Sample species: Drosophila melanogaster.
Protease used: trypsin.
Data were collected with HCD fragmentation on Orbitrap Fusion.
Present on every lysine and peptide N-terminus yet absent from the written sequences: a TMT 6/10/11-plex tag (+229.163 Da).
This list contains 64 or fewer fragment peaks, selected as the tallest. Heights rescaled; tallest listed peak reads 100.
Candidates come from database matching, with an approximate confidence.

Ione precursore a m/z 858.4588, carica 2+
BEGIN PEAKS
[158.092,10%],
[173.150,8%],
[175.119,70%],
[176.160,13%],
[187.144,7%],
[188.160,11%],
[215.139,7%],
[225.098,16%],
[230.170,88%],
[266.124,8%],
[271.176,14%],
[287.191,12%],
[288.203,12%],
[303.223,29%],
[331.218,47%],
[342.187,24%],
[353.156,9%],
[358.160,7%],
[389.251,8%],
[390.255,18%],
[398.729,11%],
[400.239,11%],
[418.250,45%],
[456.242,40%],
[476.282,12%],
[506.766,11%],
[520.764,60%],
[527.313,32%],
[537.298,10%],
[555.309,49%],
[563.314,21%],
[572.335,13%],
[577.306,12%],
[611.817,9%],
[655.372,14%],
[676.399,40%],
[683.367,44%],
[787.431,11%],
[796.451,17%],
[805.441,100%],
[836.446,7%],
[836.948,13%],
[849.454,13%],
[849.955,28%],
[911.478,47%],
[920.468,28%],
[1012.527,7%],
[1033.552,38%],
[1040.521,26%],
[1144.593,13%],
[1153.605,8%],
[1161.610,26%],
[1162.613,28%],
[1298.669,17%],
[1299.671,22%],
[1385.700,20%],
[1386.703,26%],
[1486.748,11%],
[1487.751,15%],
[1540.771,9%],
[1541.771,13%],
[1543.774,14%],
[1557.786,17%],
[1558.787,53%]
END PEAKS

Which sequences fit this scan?
TSHQLDEISSTLR (prob. 99%)

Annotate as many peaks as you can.
mz,ion
158.092,y1-NH3
175.119,y1
187.144,internal TL-CO
215.139,internal TL
225.098,internal SH
230.170,intact tag
266.124,internal HQ
271.176,y2-NH3
288.203,y2
303.223,a1
331.218,b1
353.156,internal SHQ
358.160,internal LDE
389.251,y3
390.255,a2
400.239,b2-H2O
418.250,b2
456.242,b6++
476.282,y4
520.764,b7++
527.313,a3
537.298,b3-H2O
555.309,b3
563.314,y5
577.306,b8++
611.817,b9-H2O++
655.372,a4
676.399,y6
683.367,b4
787.431,y7-H2O
796.451,b5
805.441,y7
849.454,p-H2O++
911.478,b6
920.468,y8
1012.527,a7
1033.552,y9
1040.521,b7
1144.593,y10-NH3
1153.605,b8
1161.610,y10
1162.613,y10 isotope
1298.669,y11
1299.671,y11 isotope
1385.700,y12
1386.703,y12 isotope

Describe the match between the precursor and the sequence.
Computed m/z 858.4599, giving -1.3 ppm error.

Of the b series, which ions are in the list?
b1, b2, b3, b4, b5, b6, b7 and b8.